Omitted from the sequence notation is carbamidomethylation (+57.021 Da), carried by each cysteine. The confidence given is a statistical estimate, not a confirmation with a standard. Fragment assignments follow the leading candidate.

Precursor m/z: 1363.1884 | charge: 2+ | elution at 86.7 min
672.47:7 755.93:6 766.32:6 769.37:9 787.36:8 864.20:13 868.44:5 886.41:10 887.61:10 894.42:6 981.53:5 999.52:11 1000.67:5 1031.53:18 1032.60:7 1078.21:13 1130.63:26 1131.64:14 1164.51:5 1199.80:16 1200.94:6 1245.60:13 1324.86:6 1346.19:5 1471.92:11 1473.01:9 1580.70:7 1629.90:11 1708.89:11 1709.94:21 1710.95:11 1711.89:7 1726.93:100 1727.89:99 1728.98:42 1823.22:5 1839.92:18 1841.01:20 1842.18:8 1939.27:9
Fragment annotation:
- 672.47: b7
- 766.32: y7
- 769.37: b8-H2O
- 787.36: b8
- 864.20: y16^2+
- 868.44: b9-H2O
- 886.41: b9
- 894.42: y8
- 981.53: b10-H2O
- 999.52: b10
- 1000.67: b10 M+1
- 1031.53: y9
- 1032.60: y9 M+1
- 1078.21: y20^2+
- 1130.63: y10
- 1131.64: y10 M+1
- 1199.80: y23^2+
- 1245.60: y11
- 1471.92: y13
- 1473.01: y13 M+1
- 1629.90: y15
- 1708.89: y16-H2O
- 1709.94: y16-NH3
- 1710.95: y16-NH3 M+1
- 1726.93: y16
- 1727.89: y16 M+1
- 1839.92: y17
- 1841.01: y17 M+1
Peptide call: VIDAGDTDVLPGTLLDVHQFTDANAK
How sure: confident, 99%
Modifications: none | Formula: C119H189N31O42 | Calculated monoisotopic mass: 2724.3606 Da | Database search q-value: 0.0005

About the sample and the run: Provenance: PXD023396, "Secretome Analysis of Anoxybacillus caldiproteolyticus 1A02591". Species: Thermaerobacillus caldiproteolyticus. Secreted proteases of a thermophilic deep-sea hydrothermal vent bacterium were surveyed to understand its role in organic nitrogen degradation. The strain was grown in casein medium and the culture supernatant proteome was analysed in a single run. Digestion of the proteins employed trypsin. Instrument = LTQ Orbitrap Elite; fragmentation = CID. MS2 resolution: low (0.5 m/z tolerance).